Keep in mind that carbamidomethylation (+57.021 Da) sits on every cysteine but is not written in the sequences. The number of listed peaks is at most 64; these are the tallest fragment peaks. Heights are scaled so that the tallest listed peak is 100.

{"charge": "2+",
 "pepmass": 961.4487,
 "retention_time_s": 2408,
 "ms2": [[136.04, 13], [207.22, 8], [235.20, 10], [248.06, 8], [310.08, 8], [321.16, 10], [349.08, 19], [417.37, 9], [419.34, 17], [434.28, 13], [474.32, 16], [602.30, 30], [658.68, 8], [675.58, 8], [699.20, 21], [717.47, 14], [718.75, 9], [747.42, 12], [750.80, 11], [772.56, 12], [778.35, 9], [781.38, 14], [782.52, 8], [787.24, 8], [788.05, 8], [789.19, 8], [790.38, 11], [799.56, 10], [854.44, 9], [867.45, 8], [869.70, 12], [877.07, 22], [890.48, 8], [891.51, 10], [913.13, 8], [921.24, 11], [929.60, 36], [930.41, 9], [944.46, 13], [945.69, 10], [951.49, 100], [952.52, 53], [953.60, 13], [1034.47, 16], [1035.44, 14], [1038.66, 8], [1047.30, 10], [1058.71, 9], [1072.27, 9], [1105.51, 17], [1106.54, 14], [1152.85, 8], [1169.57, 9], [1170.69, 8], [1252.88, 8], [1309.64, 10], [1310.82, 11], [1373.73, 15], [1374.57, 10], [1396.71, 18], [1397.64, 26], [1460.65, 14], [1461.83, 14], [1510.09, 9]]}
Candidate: GGAYLSGFAM[Oxidation]PHDGAGEIR 99%
Modified residues: oxidation on M10
Formula: C83H124N24O27S
Precursor error: +2.1 ppm
Precursor neutral mass: 1920.883 Da
Residues whose order the peaks leave open: G1-Y4, G7-F8, A9-M10, G14-A15, E17-R19
What each peak is:
- 136.04: immonium Y
- 321.16: a4
- 349.08: b4
- 417.37: y3
- 434.28: a5
- 474.32: y4
- 602.30: y6
- 717.47: y7
- 787.24: y15^2+
- 854.44: y8
- 951.49: y9
- 1169.57: y11
- 1170.69: y11 M+1
- 1373.73: y13
- 1374.57: y13 M+1
- 1460.65: y14
- 1461.83: y14 M+1

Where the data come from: The origin of the sample is Arabidopsis thaliana. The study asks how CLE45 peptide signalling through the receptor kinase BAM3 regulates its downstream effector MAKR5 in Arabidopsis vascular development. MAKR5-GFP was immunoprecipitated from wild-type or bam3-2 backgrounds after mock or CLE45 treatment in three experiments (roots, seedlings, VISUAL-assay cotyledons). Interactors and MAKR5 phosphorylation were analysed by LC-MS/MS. Experimental condition: treatment: CLE45 peptide; material: roots; dose: 20 nM; time: 3 h treatment; extract: anti-GFP immunoprecipitate, gel lane 15-250 kDa. Protein digestion was performed with trypsin. Spectra from Orbitrap Fusion. Fragments were measured at unit resolution, so match them within 0.5 m/z.